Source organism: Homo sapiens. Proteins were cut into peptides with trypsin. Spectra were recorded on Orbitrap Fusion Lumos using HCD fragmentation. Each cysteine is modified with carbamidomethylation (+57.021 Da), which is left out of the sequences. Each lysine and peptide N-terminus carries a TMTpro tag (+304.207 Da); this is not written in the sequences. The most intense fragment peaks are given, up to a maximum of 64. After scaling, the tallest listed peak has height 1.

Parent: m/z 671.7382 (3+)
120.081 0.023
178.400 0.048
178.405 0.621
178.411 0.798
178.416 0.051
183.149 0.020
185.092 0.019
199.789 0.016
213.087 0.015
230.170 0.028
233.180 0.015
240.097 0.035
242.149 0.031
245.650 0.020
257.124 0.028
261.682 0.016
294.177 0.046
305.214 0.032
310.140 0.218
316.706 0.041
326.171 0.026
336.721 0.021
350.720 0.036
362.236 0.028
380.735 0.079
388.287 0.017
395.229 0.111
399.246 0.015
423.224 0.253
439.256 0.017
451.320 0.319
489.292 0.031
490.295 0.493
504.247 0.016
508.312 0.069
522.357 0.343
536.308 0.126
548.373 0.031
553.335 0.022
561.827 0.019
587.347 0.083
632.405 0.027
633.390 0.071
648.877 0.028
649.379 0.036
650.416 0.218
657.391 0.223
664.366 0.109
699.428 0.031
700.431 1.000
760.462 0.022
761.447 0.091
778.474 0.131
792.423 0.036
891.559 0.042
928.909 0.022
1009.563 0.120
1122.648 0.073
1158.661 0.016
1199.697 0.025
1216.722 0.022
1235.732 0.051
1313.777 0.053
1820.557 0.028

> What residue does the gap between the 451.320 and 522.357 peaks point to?
The gap is 71.037, which matches alanine (A), residue mass 71.037.

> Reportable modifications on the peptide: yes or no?
No modifications to list.

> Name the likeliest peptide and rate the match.
GQPLPPDLLQQAK, confident

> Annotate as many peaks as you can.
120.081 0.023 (none)
178.400 0.048 (none)
178.405 0.621 (none)
178.411 0.798 (none)
178.416 0.051 (none)
183.149 0.020 (none)
185.092 0.019 (internal PD-CO)
199.789 0.016 (none)
213.087 0.015 (internal PD)
230.170 0.028 (none)
233.180 0.015 (none)
240.097 0.035 (none)
242.149 0.031 (internal LQ)
245.650 0.020 (none)
257.124 0.028 (internal QQ)
261.682 0.016 (y2^2)
294.177 0.046 (none)
305.214 0.032 (tag ion)
310.140 0.218 (internal PPD)
316.706 0.041 (none)
326.171 0.026 (internal PDL)
336.721 0.021 (none)
350.720 0.036 (none)
362.236 0.028 (b1)
380.735 0.079 (none)
388.287 0.017 (none)
395.229 0.111 (none)
399.246 0.015 (none)
423.224 0.253 (internal LPPD)
439.256 0.017 (internal PDLL)
451.320 0.319 (y1)
489.292 0.031 (none)
490.295 0.493 (b2)
504.247 0.016 (none)
508.312 0.069 (none)
522.357 0.343 (y2)
536.308 0.126 (internal PPDLL)
548.373 0.031 (none)
553.335 0.022 (none)
561.827 0.019 (none)
587.347 0.083 (b3)
632.405 0.027 (y3-H2O)
633.390 0.071 (y3-NH3)
648.877 0.028 (y9-NH3^2)
649.379 0.036 (y9-NH3^2 M+1)
650.416 0.218 (y3)
657.391 0.223 (y9^2)
664.366 0.109 (internal PPDLLQ)
699.428 0.031 (none)
700.431 1.000 (b4)
760.462 0.022 (y4-H2O)
761.447 0.091 (y4-NH3)
778.474 0.131 (y4)
792.423 0.036 (none)
891.559 0.042 (y5)
928.909 0.022 (none)
1009.563 0.120 (b7)
1122.648 0.073 (b8)
1158.661 0.016 (none)
1199.697 0.025 (y8-NH3)
1216.722 0.022 (y8)
1235.732 0.051 (b9)
1313.777 0.053 (y9)
1820.557 0.028 (none)

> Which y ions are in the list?
y1, y2, y3, y4, y5, y8 and y9.

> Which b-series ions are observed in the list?
b1, b2, b3, b4, b7, b8 and b9.

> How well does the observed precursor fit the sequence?
The calculated value is m/z 671.7378, and the resulting error is +0.6 ppm.

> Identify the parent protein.
Multifunctional protein CAD (CAD, P27708), residues 855 to 867.